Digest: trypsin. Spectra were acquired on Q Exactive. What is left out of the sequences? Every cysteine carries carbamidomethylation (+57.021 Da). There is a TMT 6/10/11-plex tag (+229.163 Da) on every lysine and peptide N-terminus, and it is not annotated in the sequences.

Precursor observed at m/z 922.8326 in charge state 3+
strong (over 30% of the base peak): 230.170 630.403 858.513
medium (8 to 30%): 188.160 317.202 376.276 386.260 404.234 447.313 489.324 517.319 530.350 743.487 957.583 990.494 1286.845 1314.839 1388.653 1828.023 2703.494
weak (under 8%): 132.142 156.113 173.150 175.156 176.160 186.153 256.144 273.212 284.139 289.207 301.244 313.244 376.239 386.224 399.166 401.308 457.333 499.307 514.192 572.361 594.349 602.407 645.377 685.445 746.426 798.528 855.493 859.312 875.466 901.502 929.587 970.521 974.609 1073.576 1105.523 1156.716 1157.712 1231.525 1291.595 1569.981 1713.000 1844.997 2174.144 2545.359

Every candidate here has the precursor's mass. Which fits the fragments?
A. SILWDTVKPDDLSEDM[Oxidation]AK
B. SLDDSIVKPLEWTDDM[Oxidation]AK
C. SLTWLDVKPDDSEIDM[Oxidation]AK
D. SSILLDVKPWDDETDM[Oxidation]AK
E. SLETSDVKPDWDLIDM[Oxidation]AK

Option: D; peptide: SSILLDVKPWDDETDM[Oxidation]AK.

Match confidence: secure, 99%
Fragment matches:
376.276,y1+ +K
447.313,y2+ +A
594.349,y3+ +M[Oxidation]
317.202,b1+ +S
404.234,b2+ +S
517.319,b3+ +I
630.403,b4+ +L
743.487,b5+ +L
858.513,b6+ +D
957.583,b7+ +V
1314.839,b8+ +K
1713.000,b11+ +PWD
1828.023,b12+ +D
530.350,y3-CH4SO+
645.377,y4-CH4SO+
746.426,y5-CH4SO+
875.466,y6-CH4SO+
990.494,y7-CH4SO+
1105.523,y8-CH4SO+
1291.595,y9-CH4SO+
1388.653,y10-CH4SO+
386.224,b2-H2O+
499.307,b3-H2O+
970.521,b13-NH3++
289.207,a1+
376.239,a2+
489.324,a3+
602.407,a4+
929.587,a7+
1286.845,a8+
901.502,prec-CH4SO+++
256.144,int PW-CO
284.139,int PW
399.166,int PWD
457.333,int VK
514.192,int PWDD
572.361,int DVK
685.445,int LDVK
230.170,tag ion